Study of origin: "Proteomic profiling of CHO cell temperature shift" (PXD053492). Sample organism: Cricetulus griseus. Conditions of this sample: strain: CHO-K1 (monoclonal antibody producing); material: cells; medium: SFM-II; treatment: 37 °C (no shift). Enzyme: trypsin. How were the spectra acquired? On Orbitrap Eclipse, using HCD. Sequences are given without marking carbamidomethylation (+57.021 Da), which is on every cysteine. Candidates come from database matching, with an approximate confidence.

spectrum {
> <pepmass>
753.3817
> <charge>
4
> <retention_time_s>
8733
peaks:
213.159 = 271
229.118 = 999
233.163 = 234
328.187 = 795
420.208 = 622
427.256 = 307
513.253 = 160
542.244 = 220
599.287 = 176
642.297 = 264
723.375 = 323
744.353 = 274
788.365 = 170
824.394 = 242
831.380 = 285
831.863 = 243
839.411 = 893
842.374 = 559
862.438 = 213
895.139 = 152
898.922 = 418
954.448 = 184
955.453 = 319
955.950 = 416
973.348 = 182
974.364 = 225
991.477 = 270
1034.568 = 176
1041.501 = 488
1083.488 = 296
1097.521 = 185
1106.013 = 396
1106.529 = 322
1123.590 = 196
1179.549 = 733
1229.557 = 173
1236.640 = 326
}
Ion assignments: none made
Candidate: none found
Observed mass: 3009.498 Da